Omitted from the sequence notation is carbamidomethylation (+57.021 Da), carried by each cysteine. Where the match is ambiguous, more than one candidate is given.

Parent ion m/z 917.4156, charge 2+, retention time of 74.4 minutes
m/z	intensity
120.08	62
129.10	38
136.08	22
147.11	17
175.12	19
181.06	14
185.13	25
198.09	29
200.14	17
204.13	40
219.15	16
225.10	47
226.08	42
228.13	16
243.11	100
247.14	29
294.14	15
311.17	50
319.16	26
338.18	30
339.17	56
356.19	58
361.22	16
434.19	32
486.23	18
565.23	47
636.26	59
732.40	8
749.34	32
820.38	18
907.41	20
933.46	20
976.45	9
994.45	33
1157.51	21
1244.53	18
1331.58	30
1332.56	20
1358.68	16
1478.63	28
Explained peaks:
120.08  immonium F
129.10  y1-H2O
136.08  immonium Y
147.11  y1
185.13  int(AL)
200.14  int(NI-CO)
204.13  y2
225.10  b2-H2O
226.08  b2-NH3
228.13  int(NI)
243.11  b2
319.16  y3
338.18  b3-H2O
339.17  b3-NH3
356.19  b3
434.19  y4
486.23  b4-NH3
565.23  y5
636.26  y6
749.34  y7
820.38  y8
907.41  y9
994.45  y10
1157.51  y11
1331.58  y13
Candidate: QNIFSSYSSALAMDDGK (almost certain)
PTMs: none
Formula: C78H120N20O29S
Calculated monoisotopic mass: 1832.8251 Da
Cleavages seen: 14 of 16
Protein match: Unconventional myosin-IXa (Myo9a, Q8C170)
Taxon: Mus musculus
Measured neutral mass: 1832.817 Da

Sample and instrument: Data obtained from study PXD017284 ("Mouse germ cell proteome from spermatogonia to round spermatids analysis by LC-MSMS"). Sampled organism(s): Mus musculus. Experimental condition: material: male germ cells; fraction: fraction 3. The digestion used trypsin. Instrument: Q Exactive HF (fragmentation by HCD).